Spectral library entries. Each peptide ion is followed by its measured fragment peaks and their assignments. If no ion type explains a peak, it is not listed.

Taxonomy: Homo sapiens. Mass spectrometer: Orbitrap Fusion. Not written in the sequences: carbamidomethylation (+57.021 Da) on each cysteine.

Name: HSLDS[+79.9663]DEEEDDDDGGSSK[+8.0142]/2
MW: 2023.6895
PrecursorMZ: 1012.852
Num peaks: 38
137.116 236 y1-H2O+
155.127 138 y1+
197.103 109 a2+
207.088 81 b2-H2O+
224.148 68 y2-H2O+
225.098 838 b2+
242.158 240 y2+
329.191 149 y3+
338.182 116 b3+
386.213 104 y4+
435.199 57 b4-H2O+
443.234 623 y5+
453.210 294 b4+
522.231 114 b5-H3PO4+
558.261 309 y6+
637.259 168 b6-H3PO4+
655.275 51 y7-H2O+
673.290 225 y7+
735.234 70 b6+
766.304 89 b7-H3PO4+
788.315 181 y8+
895.345 116 b8-H3PO4+
903.342 184 y9+
963.862 999 precursor-H3PO4++
993.320 48 b8+
1003.845 110 precursor-H2O++
1024.389 64 b9-H3PO4+
1032.380 137 y10+
1139.417 65 b10-H3PO4+
1161.423 116 y11+
1237.383 46 b10+
1254.431 74 b11-H3PO4+
1255.453 56 b11-H3PO4+ isotope
1290.467 148 y12+
1405.503 51 y13+
1406.483 48 y13+ isotope
1474.511 86 y14-H3PO4+
1589.548 87 y15-H3PO4+
Est. probability: 99%

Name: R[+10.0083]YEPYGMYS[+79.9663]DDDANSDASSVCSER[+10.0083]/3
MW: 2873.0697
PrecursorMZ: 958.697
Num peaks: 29
136.074 284 immonium Y
185.125 210 y1+
202.081 89 int. NS
227.100 95 int. EP
401.196 302 y3+
431.221 132 a3+
459.216 850 b3+
556.267 90 b4+
561.224 646 y4+
660.292 338 y5+
691.328 147 a5+
719.327 525 b5+
742.774 164 b12-H3PO4++
747.320 674 y6+
776.344 308 b6+
834.350 999 y7+
879.384 254 a7+
905.385 925 y8+
907.384 991 b7+
1020.410 618 y9+
1042.458 275 a8+
1070.443 236 b8+
1107.439 690 y10+
1139.480 90 b9-H3PO4+
1204.470 134 y11-NH3+
1221.478 373 y11+
1369.511 89 b11-H3PO4+
1484.549 136 b12-H3PO4+
1555.583 112 b13-H3PO4+
Est. probability: 99%

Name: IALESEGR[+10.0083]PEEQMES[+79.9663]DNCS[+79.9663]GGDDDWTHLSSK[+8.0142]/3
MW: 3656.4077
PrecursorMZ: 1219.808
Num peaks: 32
137.116 194 y1-H2O+
155.126 210 y1+
157.133 505 a2+
185.128 894 b2+
215.138 117 int. LE-CO
242.158 251 y2+
243.133 156 int. LE
251.150 121 int. HL
298.212 258 b3+
314.171 125 int. ALE
329.191 926 y3+
427.255 126 b4+
442.275 518 y4+
579.334 554 y5+
680.381 426 y6+
682.336 98 b7-H2O+
697.804 100 y13-H3PO4++
698.306 106 y13-H3PO4++ isotope
848.437 101 b8-H2O+
866.459 999 b8+
954.412 72 b17-H3PO4++
981.486 261 y8+
1092.546 160 b10+
1096.506 202 y9+
1211.536 85 y10+
1221.589 187 b11+
1268.552 85 y11+
1325.577 150 y12+
1349.646 145 b12+
1350.649 149 b12+ isotope
1480.688 152 b13+
1481.672 95 b13+ isotope
Est. probability: 99%